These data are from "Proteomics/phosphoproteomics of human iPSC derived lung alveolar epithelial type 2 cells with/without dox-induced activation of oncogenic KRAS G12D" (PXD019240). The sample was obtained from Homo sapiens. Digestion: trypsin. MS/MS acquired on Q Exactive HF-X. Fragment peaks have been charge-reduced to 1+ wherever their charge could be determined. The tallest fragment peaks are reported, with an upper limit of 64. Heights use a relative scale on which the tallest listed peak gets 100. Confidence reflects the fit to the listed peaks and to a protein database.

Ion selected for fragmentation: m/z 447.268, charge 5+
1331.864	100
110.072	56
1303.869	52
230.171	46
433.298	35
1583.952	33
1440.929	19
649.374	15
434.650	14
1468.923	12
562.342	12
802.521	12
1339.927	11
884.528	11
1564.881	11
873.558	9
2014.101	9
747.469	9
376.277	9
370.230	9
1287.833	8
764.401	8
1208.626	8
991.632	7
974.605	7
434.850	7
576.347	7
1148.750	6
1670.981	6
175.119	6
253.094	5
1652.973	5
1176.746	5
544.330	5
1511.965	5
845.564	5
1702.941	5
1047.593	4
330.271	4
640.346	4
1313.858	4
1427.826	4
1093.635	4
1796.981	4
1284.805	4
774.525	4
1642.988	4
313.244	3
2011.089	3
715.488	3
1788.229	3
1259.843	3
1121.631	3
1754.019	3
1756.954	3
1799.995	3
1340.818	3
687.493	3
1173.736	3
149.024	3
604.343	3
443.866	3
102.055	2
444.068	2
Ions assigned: 102.055 (immonium E), 110.072 (immonium H), 230.171 (tag ion), 253.094 (internal-HD), 376.277 (y_1+), 433.298 (y_2+), 443.866 (parent-NH3^5), 444.068 (parent-NH3^5 M+1), 544.330 (y_3-H2O+), 562.342 (y_3+), 649.374 (y_4+), 687.493 (a_3+), 715.488 (b_3+), 764.401 (y_5+), 774.525 (a_4+), 802.521 (b_4+), 845.564 (a_5+), 873.558 (b_5+), 974.605 (b_6+), 1303.869 (a_7+), 1313.858 (b_7-H2O+), 1331.864 (b_7+), 1440.929 (a_8+), 1468.923 (b_8+), 1583.952 (b_9+), 1642.988 (a_10+), 1652.973 (b_10-H2O+), 1670.981 (b_10+)
First choice: (tmt)-K(tmt)GASATK(tmt)HDSEGK(tmt) (confidence 0.99)
Formula: C85[13C]16H170N22[15N]4O29 | Calculated mass: 2231.3045 Da | Share of listed intensity explained: 70% | Bond coverage: 10 of 12 | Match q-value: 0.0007 | Source protein: Ankycorbin (RAI14, Q9P0K7) | Species: Homo sapiens | Order taken from the database: K1-A3